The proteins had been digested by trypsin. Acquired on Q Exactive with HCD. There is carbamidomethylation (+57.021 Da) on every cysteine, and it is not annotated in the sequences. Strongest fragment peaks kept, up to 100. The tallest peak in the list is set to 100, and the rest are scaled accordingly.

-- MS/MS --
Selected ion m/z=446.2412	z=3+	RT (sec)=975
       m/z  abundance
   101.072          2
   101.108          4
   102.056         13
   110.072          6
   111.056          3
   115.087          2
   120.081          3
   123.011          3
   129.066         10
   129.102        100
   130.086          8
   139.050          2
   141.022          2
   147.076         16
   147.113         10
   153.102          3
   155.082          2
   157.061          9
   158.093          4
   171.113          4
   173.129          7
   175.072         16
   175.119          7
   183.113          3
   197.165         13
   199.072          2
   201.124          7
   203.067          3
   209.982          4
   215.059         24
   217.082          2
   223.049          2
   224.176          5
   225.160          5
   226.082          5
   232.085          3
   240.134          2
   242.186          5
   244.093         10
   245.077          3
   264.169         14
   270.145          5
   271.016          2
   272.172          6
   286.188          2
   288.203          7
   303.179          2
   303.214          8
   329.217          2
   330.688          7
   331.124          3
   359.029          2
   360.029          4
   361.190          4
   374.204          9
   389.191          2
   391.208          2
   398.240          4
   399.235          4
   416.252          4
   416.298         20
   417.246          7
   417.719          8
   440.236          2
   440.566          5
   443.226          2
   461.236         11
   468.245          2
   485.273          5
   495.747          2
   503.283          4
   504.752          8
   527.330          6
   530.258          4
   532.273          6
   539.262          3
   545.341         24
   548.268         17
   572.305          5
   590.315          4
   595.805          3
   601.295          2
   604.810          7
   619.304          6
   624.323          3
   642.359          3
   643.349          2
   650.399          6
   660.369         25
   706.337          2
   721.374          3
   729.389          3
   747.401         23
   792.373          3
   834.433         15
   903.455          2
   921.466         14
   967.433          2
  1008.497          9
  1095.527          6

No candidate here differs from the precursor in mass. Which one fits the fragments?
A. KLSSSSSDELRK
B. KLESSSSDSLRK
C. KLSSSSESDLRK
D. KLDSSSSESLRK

A

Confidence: high, 99%
Ion assignments: {"y1 +K": 147.113, "y2 +R": 303.214, "y3 +L": 416.298, "y4 +E": 545.341, "y5 +D": 660.369, "y5²⁺": 330.688, "y6 +S": 747.401, "y6²⁺": 374.204, "y7 +S": 834.433, "y7²⁺": 417.719, "y8 +S": 921.466, "y8²⁺": 461.236, "y9 +S": 1008.497, "y9²⁺": 504.752, "y10 +S": 1095.527, "y10²⁺": 548.268, "y11²⁺ +L": 604.810, "b2 +KL": 242.186, "b3 +S": 329.217, "b4 +S": 416.252, "b5 +S": 503.283, "b6 +S": 590.315, "b8 +SD": 792.373, "b11²⁺ +ELR": 595.805, "y1-H2O": 129.102, "y1-NH3": 130.086, "y2-NH3": 286.188, "y4-H2O": 527.330, "y4-H2O²⁺": 264.169, "y5-H2O": 642.359, "y6-H2O": 729.389, "y8-H2O": 903.455, "y9-H2O²⁺": 495.747, "y10-H2O²⁺": 539.262, "b2-H2O": 224.176, "b2-NH3": 225.160, "b4-H2O": 398.240, "b5-H2O": 485.273, "b6-H2O": 572.305, "a1": 101.108, "prec-H2O³⁺": 440.236, "prec-NH3³⁺": 440.566, "int SS-CO": 147.076, "int SS-H2O": 157.061, "int LS-CO": 173.129, "int SS": 175.072, "int LS-H2O": 183.113, "int LS": 201.124, "int SD": 203.067, "int DE-CO": 217.082, "int DE": 245.077, "int ELR": 399.235, "Imm-E": 102.056}